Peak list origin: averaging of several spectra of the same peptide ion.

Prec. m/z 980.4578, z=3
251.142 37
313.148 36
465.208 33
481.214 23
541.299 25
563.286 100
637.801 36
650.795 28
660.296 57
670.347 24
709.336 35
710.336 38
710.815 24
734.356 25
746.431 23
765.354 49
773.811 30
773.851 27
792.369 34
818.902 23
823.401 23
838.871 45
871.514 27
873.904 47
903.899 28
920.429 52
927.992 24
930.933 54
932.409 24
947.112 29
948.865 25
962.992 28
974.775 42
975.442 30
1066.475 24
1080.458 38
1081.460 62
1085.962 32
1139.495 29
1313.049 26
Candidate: NLHDALSGHTSANVEEAIC[+57.0215]YSEHSAVK [0.90]
Molecular formula: C123H191N37O45S; Calculated monoisotopic mass: 2938.3515 Da
Identified fragments: 541.30 [y5], 650.80 [b13-H2O^2], 670.35 [y6], 709.34 [b14^2], 765.35 [b15-NH3^2], 773.85 [b15^2], 873.90 [b17^2], 903.90 [y16^2], 920.43 [y8], 974.78 [p-NH3^3], 1066.48 [y19^2], 1080.46 [y9], 1085.96 [y20-H2O^2]

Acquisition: Taxon: Zea mays. Frag. method: CID.